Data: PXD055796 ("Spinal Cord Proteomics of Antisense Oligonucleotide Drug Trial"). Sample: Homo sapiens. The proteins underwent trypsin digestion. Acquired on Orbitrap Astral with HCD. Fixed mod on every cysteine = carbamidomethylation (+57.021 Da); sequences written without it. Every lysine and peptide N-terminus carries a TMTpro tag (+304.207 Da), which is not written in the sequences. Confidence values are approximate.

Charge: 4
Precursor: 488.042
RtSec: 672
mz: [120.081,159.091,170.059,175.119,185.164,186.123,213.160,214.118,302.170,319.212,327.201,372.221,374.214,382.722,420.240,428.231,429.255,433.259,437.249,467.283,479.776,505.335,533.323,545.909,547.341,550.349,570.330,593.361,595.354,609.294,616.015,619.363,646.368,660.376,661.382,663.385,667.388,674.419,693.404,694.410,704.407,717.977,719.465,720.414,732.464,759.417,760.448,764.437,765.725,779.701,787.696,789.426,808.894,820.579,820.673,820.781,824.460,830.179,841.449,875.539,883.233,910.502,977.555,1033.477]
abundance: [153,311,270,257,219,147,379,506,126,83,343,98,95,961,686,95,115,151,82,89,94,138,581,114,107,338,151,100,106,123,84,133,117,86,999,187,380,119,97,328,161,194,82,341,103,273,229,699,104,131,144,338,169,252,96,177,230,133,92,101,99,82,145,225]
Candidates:
1. DIQVIVNVPPT[-18.0106]IQAR | 0.85
2. other | 0.15
Calculated mass: 1948.1430 Da; Backbone bonds with an ion: 10 of 14; Protein: Neural cell adhesion molecule 1 (NCAM1, P13591); Position in protein: 203-217; Measured neutral mass: 1948.139 Da; Residues whose order the peaks leave open: I5-V6, N7-V8, T11-I12, Q13-A14
Fragment assignments:
y1 175.119
int IVN 327.201
y3 374.214
y7^2+ 382.722
b1 420.240
a2 505.335
b2 533.323
y5 570.330
y11^2+ 595.354
b3 661.382
y6 667.388
b4 760.448
y7 764.437
y9 977.555